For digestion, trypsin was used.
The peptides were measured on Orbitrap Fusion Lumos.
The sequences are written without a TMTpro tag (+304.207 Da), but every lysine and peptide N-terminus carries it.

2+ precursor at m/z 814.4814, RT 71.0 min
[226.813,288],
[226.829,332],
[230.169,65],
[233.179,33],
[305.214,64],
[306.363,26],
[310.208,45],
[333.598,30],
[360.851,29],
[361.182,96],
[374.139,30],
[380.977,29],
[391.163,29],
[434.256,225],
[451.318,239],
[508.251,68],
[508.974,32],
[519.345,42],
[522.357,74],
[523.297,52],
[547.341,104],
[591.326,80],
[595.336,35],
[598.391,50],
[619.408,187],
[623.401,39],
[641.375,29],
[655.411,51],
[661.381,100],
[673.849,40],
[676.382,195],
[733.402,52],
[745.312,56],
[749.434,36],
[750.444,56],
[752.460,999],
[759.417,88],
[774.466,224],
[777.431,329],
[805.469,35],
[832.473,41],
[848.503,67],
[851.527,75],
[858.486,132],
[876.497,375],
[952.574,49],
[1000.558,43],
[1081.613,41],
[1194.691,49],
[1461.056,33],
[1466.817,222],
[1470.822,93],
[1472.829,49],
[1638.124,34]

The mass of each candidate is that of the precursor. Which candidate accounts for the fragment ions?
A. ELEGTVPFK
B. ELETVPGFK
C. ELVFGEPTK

B

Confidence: 0.99
Explained peaks: 451.318: y1; 598.391: y2; 655.411: y3; 752.460: y4; 851.527: y5; 952.574: y6; 1081.613: y7; 1194.691: y8; 434.256: b1; 547.341: b2; 676.382: b3; 777.431: b4; 876.497: b5; 759.417: b4-H2O; 858.486: b5-H2O; 519.345: a2; 749.434: a4; 848.503: a5; 805.469: precursor-H2O 2+; 305.214: cleaved tag